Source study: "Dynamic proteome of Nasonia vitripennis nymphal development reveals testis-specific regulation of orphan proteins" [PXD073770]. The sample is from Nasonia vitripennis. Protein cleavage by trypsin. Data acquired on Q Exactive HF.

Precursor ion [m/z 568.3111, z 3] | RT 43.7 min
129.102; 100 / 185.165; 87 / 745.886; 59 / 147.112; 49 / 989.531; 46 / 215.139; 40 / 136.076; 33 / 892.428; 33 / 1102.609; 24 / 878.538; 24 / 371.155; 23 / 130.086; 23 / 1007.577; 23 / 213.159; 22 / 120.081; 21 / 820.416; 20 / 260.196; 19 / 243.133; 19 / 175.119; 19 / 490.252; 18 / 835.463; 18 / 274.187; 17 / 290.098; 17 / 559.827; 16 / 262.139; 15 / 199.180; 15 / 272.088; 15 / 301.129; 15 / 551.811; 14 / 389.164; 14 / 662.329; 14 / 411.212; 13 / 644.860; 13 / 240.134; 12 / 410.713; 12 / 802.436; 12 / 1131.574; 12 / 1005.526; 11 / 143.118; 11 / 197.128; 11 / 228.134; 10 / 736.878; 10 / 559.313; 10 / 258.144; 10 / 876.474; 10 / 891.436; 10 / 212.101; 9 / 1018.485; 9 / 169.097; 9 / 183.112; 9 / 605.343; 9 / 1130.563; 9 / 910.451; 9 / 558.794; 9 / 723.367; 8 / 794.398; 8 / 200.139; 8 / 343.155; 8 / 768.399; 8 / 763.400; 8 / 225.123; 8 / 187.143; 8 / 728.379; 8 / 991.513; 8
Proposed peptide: VISDSVIGSNKELVDK - 90%
Modified residues: none | Theoretical neutral mass: 1701.9149 Da | Error: -2.0 ppm | Intensity explained: 46% | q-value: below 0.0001
Ion assignments:
ion	m/z
y1-H2O	129.10
y1-NH3	130.09
y1	147.11
a2	185.17
b2	213.16
internal-IGS-H2O	240.13
internal-IGS	258.14
y2	262.14
internal-SDS-H2O	272.09
internal-SDS	290.10
internal-SDSV	389.16
y10++	551.81
y12++	644.86
y14-H2O++	736.88
y14++	745.89
y15++	802.44
y9	989.53
y10	1102.61